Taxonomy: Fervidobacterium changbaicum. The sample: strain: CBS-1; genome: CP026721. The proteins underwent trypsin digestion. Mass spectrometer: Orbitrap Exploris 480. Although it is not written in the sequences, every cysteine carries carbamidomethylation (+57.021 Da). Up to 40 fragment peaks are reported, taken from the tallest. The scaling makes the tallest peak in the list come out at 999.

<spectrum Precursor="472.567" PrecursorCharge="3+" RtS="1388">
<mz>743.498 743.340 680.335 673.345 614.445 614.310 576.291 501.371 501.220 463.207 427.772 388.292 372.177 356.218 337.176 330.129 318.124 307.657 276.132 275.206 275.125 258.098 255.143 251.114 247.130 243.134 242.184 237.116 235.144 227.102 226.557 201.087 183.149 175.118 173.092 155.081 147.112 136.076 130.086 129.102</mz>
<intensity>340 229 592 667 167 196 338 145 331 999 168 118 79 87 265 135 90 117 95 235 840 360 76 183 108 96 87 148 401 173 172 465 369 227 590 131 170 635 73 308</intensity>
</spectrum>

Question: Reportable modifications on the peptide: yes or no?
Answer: The answer is no.

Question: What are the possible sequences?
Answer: HHPELEPIGACR (prob. 0.99)

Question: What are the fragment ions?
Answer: 175.118: y1, 463.207: y4, 576.291: y5, 673.345: y6, 337.176: y6++, 275.125: b2, 372.177: b3, 501.220: b4, 251.114: b4++, 614.310: b5, 307.657: b5++, 743.340: b6, 318.124: y2-NH3, 247.130: a2, 227.102: internal PE, 243.134: internal EL

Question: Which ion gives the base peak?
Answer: For m/z 463.207, the assignment is y4: the last 4 residues (GACR), charge 1+.

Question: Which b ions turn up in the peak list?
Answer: b2, b3, b4, b5 and b6.

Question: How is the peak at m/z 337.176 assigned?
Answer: Ion: y6++. m/z: 337.176. Corresponds to the last 6 residues (PIGACR), charge 2+.